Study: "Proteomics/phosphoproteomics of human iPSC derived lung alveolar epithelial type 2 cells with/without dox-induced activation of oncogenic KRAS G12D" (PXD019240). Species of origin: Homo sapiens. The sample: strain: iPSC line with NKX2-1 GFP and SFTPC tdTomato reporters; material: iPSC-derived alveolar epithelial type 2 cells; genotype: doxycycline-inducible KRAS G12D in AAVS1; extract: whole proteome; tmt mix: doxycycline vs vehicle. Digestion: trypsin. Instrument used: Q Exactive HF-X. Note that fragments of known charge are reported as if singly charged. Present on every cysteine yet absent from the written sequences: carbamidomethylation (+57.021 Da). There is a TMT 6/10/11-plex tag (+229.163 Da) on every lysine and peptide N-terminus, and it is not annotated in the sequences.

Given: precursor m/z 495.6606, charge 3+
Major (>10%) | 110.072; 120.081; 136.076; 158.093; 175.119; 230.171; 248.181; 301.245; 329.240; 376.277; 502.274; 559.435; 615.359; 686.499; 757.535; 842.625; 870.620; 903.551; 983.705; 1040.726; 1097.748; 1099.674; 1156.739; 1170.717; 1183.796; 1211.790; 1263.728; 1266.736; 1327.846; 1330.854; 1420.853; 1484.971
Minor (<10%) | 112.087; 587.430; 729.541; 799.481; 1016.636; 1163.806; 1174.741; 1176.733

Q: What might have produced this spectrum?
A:
#1 VKALLGGNVR (near certain)

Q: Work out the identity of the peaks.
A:
- 230.171: tag ion
- 1484.971: precursor
- 175.119: y1
- 1211.790: b8
- 870.620: b4
- 757.535: b3
- 1097.748: b7
- 1156.739: y9
- 158.093: y1-NH3
- 615.359: y6
- 842.625: a4
- 329.240: b1
- 502.274: y5
- 1183.796: a8
- 301.245: a1
- 983.705: b5
- 1040.726: b6
- 686.499: b2
- 112.087: R-NH3 immonium
- 729.541: a3
- 799.481: y8

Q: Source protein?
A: Long-chain-fatty-acid--CoA ligase 4 (ACSL4, O60488), residues 428 to 437.

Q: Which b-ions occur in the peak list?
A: b1, b2, b3, b4, b5, b6, b7 and b8.

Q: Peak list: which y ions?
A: y1, y5, y6, y8 and y9.

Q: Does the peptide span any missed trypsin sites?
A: The sequence shows 1: after K2.